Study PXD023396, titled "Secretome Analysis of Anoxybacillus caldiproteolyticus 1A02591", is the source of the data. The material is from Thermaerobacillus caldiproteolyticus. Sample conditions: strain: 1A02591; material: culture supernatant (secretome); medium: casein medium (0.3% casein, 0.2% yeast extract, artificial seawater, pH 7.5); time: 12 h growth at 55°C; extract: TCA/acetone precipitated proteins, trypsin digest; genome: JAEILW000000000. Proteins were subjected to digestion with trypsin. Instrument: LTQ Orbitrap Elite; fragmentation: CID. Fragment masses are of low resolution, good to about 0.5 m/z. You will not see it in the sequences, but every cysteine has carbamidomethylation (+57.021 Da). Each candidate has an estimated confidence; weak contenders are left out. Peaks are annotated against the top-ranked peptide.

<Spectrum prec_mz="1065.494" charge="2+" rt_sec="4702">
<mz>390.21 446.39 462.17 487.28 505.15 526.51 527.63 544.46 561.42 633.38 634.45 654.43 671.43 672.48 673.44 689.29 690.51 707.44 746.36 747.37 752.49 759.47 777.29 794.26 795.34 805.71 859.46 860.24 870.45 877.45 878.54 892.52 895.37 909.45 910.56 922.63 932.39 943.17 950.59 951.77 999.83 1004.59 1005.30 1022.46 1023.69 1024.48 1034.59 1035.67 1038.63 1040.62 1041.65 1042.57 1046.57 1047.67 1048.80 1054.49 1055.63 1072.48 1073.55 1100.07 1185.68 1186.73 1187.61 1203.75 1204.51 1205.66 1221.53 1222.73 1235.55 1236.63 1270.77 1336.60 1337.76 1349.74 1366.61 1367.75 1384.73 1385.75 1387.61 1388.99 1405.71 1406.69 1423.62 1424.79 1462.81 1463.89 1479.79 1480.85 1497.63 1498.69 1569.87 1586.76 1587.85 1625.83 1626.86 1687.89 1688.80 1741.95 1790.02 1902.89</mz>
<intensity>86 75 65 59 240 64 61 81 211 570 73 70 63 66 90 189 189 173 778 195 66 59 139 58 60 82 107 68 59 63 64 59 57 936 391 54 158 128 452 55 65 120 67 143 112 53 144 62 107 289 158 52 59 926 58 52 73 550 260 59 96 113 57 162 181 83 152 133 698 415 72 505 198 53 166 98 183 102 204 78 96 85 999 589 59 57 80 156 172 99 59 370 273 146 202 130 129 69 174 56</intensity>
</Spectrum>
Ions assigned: 390.21 -> y3 | 487.28 -> y4-H2O | 505.15 -> y4 | 633.38 -> y5 | 634.45 -> y5 13C | 689.29 -> b6-H2O | 707.44 -> b6 | 746.36 -> y6 | 747.37 -> y6 13C | 777.29 -> b7-NH3 | 794.26 -> b7 | 877.45 -> b8-H2O | 892.52 -> y7-NH3 | 895.37 -> b8 | 909.45 -> y7 | 910.56 -> y7 13C | 1054.49 -> y8-H2O | 1072.48 -> y8 | 1073.55 -> y8 13C | 1204.51 -> b10-NH3 | 1205.66 -> b10-NH3 13C | 1221.53 -> b10 | 1235.55 -> y9 | 1236.63 -> y9 13C | 1336.60 -> y10 | 1337.76 -> y10 13C | 1366.61 -> b11-H2O | 1367.75 -> b11-H2O 13C | 1384.73 -> b11 | 1385.75 -> b11 13C | 1405.71 -> y11-H2O | 1406.69 -> y11-H2O 13C | 1423.62 -> y11 | 1424.79 -> y11 13C | 1497.63 -> b12 | 1498.69 -> b12 13C | 1586.76 -> y12 | 1587.85 -> y12 13C | 1625.83 -> b13 | 1687.89 -> y13 | 1688.80 -> y13 13C | 1902.89 -> y15
Best candidate: NINTTYSTYYYLQDNTR [near certain, 99%]
Mods: none; Elemental formula: C94H136N24O33; Calculated mass: 2128.9702 Da; Matched intensity: 61%; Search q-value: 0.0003; Protein match: Neutral metalloproteinase (HNR31_000623, A0A7V9Z4I5); Organism: Thermaerobacillus caldiproteolyticus; Neutral mass: 2128.973 Da